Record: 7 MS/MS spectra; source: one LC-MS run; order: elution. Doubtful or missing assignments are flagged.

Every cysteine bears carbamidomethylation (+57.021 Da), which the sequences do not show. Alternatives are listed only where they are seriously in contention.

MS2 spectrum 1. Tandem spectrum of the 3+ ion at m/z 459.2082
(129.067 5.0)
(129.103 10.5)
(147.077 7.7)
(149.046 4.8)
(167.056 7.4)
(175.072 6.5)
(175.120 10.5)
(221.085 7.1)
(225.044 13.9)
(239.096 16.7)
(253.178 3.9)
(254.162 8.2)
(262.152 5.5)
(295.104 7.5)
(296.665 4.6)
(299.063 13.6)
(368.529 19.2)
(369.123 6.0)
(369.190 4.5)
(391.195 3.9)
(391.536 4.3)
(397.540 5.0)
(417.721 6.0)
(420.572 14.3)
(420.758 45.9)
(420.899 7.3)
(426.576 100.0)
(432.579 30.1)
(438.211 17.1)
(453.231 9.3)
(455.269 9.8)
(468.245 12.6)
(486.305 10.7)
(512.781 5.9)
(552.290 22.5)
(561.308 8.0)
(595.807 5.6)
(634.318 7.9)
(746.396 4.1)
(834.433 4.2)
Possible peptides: {"SSS(ph)VTSIDKESR": "98%"}
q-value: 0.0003
Protein's organism: Homo sapiens
Marked peaks: 147.077 a2, 175.072 b2, 175.120 y1, 262.152 y2, 391.195 y3, 417.721 y7^2+, 468.245 y8^2+, 552.290 y10-98^2+, 595.807 y11-98^2+, 634.318 y5, 834.433 y7

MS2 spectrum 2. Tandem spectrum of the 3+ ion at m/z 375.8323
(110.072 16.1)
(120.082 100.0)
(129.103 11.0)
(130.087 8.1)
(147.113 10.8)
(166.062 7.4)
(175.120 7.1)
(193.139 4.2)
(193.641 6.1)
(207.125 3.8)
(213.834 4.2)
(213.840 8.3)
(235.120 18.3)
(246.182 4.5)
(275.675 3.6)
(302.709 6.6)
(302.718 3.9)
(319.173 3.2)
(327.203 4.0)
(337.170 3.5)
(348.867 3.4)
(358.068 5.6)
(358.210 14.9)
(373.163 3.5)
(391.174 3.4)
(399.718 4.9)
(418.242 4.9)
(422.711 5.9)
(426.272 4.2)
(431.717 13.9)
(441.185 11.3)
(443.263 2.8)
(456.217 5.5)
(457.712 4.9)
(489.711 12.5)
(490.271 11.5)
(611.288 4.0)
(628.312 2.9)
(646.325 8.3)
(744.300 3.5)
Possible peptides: {"FPHSS(ph)PM(ox)VK": "90%", "FPHS(ph)SPM(ox)VK": "10%"}
These differ only in where the modification sits.
Protein's organism: Homo sapiens
Marked peaks for the first candidate: 110.072 imm(H), 120.082 imm(F), 129.103 y1-18, 130.087 y1-17, 147.113 y1, 207.125 internal PH-28, 235.120 internal PH, 246.182 y2, 426.272 y4-64, 441.185 y7^2+, 457.712 y8-64^2+, 489.711 y8^2+, 490.271 y4, 646.325 y6-98, 744.300 y6

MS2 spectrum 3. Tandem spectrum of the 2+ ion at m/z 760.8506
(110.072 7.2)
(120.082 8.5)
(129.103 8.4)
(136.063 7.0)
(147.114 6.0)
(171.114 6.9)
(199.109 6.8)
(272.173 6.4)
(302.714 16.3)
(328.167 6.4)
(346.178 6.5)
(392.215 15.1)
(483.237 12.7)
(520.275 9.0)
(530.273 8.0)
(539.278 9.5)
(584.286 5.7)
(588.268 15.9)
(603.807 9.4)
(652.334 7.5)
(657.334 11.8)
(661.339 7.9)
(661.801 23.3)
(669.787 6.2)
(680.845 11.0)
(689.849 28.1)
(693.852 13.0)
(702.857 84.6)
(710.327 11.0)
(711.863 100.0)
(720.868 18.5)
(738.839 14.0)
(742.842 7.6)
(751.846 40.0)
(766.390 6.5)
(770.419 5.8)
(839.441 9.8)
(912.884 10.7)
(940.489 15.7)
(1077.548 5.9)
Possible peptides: {"TPFHTS(ph)LHQGTSK": "98%"}
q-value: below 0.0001
Protein's organism: Homo sapiens
Marked peaks: 110.072 imm(H), 120.082 imm(F), 129.103 y1-18, 147.114 y1, 171.114 a2, 199.109 b2, 328.167 b3-18, 346.178 b3, 392.215 y4, 483.237 b4, 520.275 y5, 539.278 y10-98^2+, 584.286 b5, 588.268 y10^2+, 657.334 y6, 661.339 y12-98^2+, 661.801 y11^2+, 710.327 y12^2+, 711.863 parent-98^2+, 751.846 parent-18^2+, 766.390 b7-98, 770.419 y7, 839.441 y8-98, 940.489 y9-98, 1077.548 y10-98

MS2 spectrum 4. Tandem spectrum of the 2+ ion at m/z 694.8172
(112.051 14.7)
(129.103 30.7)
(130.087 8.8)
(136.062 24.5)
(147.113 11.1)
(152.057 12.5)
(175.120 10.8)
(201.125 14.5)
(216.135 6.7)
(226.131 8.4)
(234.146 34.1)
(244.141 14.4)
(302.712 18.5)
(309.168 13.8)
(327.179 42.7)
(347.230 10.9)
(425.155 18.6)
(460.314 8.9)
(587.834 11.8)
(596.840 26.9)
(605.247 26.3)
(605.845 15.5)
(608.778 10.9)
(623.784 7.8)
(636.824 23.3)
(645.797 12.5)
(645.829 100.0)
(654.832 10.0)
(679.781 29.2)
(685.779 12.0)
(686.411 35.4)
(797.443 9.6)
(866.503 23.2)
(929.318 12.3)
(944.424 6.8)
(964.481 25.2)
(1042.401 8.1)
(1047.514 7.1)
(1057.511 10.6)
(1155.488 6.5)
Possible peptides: {"RST(ph)PT(ph)PELISK": "90%", "RS(ph)TPT(ph)PELISK": "5%"}
These differ only in where the modification sits.
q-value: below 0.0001
Protein's organism: Homo sapiens
Marked peaks for the first candidate: 129.103 y1-18, 130.087 y1-17, 147.113 y1, 201.125 internal IS, 216.135 y2-18, 226.131 b2-18, 234.146 y2, 244.141 b2, 327.179 b3-98, 347.230 y3, 425.155 b3, 460.314 y4, 605.247 b5-98, 645.829 parent-98^2+, 686.411 y6, 866.503 y8-98, 929.318 b7, 944.424 b8-98, 964.481 y8, 1042.401 b8, 1047.514 y9-98, 1057.511 b9-98, 1155.488 b9

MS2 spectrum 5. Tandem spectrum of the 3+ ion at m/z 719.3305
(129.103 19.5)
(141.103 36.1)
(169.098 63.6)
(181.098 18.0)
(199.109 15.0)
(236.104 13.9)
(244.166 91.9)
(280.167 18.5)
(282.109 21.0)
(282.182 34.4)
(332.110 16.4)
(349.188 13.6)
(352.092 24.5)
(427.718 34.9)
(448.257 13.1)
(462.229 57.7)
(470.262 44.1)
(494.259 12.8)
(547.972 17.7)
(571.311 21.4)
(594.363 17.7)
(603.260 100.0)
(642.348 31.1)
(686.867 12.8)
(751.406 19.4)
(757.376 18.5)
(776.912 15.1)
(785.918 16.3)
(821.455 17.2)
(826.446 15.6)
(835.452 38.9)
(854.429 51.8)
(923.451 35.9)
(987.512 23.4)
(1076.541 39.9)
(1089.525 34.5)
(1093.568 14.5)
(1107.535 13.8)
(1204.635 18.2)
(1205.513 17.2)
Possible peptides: {"(ac)-SSDASQGVITT(ph)PPPPSMPHK": "35%", "(ac)-SSDASQGVIT(ph)TPPPPSMPHK": "15%", "(ac)-SSDAS(ph)QGVITTPPPPSMPHK": "10%"}
These differ only in where the modification sits.
Marked peaks for the first candidate: 129.103 y1-18, 332.110 b3, 494.259 y9^2+, 987.512 y9

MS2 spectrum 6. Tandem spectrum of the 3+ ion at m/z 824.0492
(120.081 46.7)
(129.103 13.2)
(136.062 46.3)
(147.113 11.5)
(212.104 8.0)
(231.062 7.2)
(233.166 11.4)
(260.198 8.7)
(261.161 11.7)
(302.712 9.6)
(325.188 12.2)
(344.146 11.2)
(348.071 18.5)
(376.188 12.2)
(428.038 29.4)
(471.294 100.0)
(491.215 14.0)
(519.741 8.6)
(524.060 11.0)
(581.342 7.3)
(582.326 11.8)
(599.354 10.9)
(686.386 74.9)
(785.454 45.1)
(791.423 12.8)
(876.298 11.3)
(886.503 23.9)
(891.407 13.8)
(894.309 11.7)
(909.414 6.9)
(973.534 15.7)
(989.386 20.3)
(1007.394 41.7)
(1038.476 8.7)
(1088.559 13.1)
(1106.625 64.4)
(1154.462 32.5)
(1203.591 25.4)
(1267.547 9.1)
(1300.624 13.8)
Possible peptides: {"KYSS(ph)CSTIFLDDSTVSQPNLK": "35%", "KYS(ph)SCSTIFLDDSTVSQPNLK": "30%", "KY(ph)SSCSTIFLDDSTVSQPNLK": "20%", "KYSSCS(ph)TIFLDDSTVSQPNLK": "10%"}
These differ only in where the modification sits.
Protein's organism: Homo sapiens
Marked peaks for the first candidate: 120.081 imm(F), 129.103 y1-18, 147.113 y1, 212.104 internal PN, 231.062 internal DD, 233.166 internal IF-28, 260.198 y2, 261.161 internal IF, 325.188 internal PNL, 344.146 internal LDD, 376.188 internal FLD, 471.294 y4, 491.215 internal FLDD, 582.326 y5-17, 599.354 y5, 686.386 y6, 785.454 y7, 876.298 b7-18, 886.503 y8, 894.309 b7, 909.414 b8-98, 973.534 y9, 989.386 b8-18, 1007.394 b8, 1088.559 y10, 1154.462 b9, 1203.591 y11, 1267.547 b10

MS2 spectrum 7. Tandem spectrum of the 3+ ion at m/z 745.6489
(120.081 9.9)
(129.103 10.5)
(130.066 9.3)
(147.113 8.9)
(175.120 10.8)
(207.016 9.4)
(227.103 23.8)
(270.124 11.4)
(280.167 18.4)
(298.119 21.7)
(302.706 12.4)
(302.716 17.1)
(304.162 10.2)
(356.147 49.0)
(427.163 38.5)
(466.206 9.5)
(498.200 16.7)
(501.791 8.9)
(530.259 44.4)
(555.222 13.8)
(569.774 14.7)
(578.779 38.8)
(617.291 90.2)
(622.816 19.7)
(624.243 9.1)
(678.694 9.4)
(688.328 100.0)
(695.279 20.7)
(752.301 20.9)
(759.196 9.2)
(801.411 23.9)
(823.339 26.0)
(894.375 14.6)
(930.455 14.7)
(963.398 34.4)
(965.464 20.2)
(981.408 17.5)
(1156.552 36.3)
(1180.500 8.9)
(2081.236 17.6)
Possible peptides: {"(pyro)-QWEAGS(ph)AGAASPEELASPEER": "90%", "(pyro)-QWEAGSAGAAS(ph)PEELASPEER": "10%"}
These differ only in where the modification sits.
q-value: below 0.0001
Protein's organism: Homo sapiens
Marked peaks for the first candidate: 175.120 y1, 227.103 internal PE, 270.124 a2, 298.119 b2, 304.162 y2, 356.147 internal PEE, 427.163 b3, 498.200 b4, 530.259 y4, 555.222 b5, 569.774 y10-18^2+, 578.779 y10^2+, 617.291 y5, 624.243 b6-98, 688.328 y6, 695.279 b7-98, 752.301 b8-98, 801.411 y7, 823.339 b9-98, 894.375 b10-98, 930.455 y8, 981.408 b11-98, 1156.552 y10

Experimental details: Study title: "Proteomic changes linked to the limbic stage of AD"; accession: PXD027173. Sampled organism(s): Homo sapiens. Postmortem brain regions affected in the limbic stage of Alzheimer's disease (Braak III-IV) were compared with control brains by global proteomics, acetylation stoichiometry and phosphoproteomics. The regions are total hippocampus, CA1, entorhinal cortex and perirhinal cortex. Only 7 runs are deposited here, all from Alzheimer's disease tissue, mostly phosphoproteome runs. Cryostat sections lysed in SDS/DTT, alkylated, ethanol precipitated; lysines chemically acetylated with NAS-d3 for global/acetylome, or Fe(III)-IMAC phosphopeptide enrichment; tryptic digestion; nanoLC C18 on Q Exactive HF-X, top20 or top15 DDA. Sample details: material: brain tissue, perirhinal cortex; clinical group: Alzheimer's disease (Braak stage III-IV); extract: Fe(III)-IMAC phosphopeptide enrichment. Proteins were subjected to digestion with trypsin. Method used for fragmentation: HCD.